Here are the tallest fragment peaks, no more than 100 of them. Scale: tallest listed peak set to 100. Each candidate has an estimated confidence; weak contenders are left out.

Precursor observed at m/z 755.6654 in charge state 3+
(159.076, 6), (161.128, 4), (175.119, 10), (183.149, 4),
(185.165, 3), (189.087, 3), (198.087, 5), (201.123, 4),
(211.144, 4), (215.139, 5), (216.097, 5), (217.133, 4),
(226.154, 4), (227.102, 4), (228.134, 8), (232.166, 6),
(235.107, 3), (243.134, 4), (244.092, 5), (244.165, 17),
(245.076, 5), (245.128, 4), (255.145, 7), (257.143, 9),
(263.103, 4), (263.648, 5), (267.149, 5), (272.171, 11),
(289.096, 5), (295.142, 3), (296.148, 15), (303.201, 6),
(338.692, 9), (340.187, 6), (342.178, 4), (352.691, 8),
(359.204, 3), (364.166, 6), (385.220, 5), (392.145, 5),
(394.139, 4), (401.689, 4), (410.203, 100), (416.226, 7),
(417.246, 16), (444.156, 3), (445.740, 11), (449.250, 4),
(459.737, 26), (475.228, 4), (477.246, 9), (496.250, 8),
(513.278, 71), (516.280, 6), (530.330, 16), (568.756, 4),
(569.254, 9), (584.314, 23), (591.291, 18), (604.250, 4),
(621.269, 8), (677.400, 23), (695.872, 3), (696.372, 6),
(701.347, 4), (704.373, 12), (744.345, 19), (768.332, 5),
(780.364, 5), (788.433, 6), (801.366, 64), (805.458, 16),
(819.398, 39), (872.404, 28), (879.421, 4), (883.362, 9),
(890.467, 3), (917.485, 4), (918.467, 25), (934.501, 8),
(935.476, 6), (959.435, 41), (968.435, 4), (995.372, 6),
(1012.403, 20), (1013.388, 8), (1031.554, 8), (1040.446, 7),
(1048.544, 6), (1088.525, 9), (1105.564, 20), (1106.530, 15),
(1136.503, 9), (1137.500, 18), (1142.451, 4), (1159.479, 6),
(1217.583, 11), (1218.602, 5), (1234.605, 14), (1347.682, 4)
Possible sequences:
#1 INNC[+47.9847]KFDEFFSAGC[+57.0215]APGSPR: 85%
#2 anything else: 15%
PTMs: trioxidation on C4 and carbamidomethylation on C14; Cleavages seen: 17 of 19; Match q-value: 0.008; Protein: Serotransferrin (TF, Q29443); Position in protein: 494-513; Stretches of unproven order: I1-N2, C4-K5
Peak annotations: 513.278 is y5, 801.366 is y8, 959.435 is y10, 872.404 is y9, 584.314 is y6, 1012.403 is b8, 744.345 is y7, 272.171 is y2, 175.119 is y1, 883.362 is b7, 257.143 is y5²⁺, 496.250 is y5-NH3, 621.269 is b5, 228.134 is b2, 255.145 is y2-NH3, 416.226 is y4, 364.166 is y7-NH3²⁺, 1159.479 is b9, 995.372 is b8-NH3, 198.087 is int(SAG-H2O), 216.097 is int(SAG), 768.332 is b6, 289.096 is int(AGC[+57.0215]), 392.145 is int(FDE), 394.139 is int(NC[+47.9847]K), 1142.451 is b9-NH3, 342.178 is b3, 359.204 is y3

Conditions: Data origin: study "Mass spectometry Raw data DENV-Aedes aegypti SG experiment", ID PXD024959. Species listed for the study: Aedes aegypti and Dengue virus. DENV2 virions grown in C6/36 cells, sucrose-gradient purified, incubated 1 h at 30 °C with or without salivary gland extract, re-purified, heat inactivated, precipitated, trypsin digested; LC-MS/MS on Orbitrap; Mascot/Scaffold search. The enzyme used for digestion was trypsin.